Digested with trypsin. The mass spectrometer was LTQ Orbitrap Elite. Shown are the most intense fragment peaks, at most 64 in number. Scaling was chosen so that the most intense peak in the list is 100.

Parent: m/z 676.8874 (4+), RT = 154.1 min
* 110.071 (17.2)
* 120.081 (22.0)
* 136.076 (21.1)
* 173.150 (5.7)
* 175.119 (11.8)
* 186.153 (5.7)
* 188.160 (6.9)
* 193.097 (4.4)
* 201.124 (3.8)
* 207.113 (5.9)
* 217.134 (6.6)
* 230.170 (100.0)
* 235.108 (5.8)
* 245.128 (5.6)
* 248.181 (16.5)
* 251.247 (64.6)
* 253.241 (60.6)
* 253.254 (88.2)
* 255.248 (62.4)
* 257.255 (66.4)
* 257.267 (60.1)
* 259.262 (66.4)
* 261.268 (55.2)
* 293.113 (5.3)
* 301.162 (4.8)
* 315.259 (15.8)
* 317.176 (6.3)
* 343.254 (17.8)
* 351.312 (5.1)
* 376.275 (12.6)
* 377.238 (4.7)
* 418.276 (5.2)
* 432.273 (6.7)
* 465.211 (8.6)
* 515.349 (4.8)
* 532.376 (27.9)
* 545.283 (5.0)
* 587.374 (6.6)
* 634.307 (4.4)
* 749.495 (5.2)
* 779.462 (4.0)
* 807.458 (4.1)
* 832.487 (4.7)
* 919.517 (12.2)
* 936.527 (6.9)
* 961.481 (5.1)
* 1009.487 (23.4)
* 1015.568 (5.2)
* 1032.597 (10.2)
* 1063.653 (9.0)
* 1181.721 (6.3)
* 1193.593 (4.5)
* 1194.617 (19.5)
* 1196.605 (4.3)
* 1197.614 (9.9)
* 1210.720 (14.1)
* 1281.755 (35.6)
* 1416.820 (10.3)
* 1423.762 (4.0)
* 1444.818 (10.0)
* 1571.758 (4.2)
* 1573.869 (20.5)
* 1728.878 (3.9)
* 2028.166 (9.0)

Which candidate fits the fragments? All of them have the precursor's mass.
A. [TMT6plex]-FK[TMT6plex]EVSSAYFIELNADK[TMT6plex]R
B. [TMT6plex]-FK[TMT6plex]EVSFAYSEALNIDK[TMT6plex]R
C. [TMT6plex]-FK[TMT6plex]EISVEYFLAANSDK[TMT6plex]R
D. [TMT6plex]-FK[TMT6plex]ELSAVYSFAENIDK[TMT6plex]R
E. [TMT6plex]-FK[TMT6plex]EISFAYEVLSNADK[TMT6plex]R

E
How many b and y ions does each candidate match? 5 for A, 4 for B, 7 for C, 6 for D and 13 for E.

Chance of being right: 0.99
Peak annotations: y1 175.119, y2 532.376, y5 832.487, y6 919.517, y7 1032.597, y10 1423.762, b1 377.238, b3++ 432.273, b5 1063.653, b6 1210.720, b7 1281.755, b8 1444.818, b9 1573.869, y2-NH3 515.349, y7-NH3 1015.568, a8 1416.820, imm(F) 120.081, imm(Y) 136.076, whole tag 230.170